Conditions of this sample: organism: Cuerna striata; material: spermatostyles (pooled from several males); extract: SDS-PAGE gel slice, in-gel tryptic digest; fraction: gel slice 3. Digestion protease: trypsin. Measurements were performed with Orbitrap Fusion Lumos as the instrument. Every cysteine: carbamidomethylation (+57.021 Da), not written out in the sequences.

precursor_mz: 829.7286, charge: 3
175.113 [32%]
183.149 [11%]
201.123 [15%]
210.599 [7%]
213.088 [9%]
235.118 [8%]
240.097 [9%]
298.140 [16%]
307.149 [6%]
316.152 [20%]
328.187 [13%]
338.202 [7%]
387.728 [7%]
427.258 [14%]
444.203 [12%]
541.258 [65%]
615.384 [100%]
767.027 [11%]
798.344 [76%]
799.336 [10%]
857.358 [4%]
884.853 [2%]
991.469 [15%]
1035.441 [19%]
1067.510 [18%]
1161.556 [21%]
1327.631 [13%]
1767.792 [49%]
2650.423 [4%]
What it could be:
1. LSDLPPPPPMDTSDLIPCPHCK (probable, 90%)
Modified residues: only the fixed ones
Chemical formula: C108H171N27O34S3
Precursor mass error: -0.2 ppm
Matched intensity: 47%
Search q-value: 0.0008
Observed mass: 2486.164 Da
Peak annotations: b2 201.123; internal PH 235.118; b3-H2O 298.140; y2 307.149; b3 316.152; y3 444.203; y4 541.258; y6 798.344; y11 1327.631; y15 1767.792